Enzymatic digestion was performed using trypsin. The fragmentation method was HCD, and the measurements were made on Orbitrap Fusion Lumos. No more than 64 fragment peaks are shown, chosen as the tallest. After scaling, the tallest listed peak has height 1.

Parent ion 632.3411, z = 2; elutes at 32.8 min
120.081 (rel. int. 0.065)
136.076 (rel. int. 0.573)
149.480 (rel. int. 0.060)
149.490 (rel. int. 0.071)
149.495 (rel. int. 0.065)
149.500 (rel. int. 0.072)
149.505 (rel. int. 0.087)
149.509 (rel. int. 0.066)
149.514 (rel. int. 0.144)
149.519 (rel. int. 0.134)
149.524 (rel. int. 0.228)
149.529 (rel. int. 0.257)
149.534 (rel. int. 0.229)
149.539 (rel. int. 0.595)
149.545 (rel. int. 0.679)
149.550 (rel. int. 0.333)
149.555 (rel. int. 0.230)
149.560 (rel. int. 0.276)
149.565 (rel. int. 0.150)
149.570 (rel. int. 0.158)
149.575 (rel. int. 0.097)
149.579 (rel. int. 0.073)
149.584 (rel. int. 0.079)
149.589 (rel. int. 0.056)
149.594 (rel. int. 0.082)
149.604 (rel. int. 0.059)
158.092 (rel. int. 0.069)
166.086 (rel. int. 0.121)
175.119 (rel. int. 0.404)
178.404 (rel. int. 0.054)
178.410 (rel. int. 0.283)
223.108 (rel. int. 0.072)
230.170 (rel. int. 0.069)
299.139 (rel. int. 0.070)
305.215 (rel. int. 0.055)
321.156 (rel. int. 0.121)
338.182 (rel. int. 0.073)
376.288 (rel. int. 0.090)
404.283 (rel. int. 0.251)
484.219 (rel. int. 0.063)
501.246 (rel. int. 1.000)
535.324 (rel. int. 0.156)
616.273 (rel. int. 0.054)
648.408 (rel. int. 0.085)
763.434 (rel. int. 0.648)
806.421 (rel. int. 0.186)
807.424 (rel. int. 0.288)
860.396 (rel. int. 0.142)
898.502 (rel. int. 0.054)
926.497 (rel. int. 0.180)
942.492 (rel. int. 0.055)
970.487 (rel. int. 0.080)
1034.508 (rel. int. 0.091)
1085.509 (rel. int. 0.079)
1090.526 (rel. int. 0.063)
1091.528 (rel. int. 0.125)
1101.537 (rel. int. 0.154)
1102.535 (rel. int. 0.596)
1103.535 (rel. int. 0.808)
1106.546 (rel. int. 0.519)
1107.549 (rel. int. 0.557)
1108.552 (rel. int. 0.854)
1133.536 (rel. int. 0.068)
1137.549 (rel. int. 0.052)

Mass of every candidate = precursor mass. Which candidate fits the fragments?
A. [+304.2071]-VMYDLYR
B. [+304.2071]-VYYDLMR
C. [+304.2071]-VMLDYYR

Option C: [+304.2071]-VMLDYYR. Matched b and y ions by option: 6 for A, 3 for B and 10 for C.

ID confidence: 99%
Peak labels:
136.076	imm(Y)
158.092	y1-NH3
175.119	y1
305.215	intact tag
321.156	y2-NH3
338.182	y2
376.288	a1
404.283	b1
484.219	y3-NH3
501.246	y3
535.324	b2
616.273	y4
648.408	b3
763.434	b4
860.396	y6
898.502	a5
926.497	b5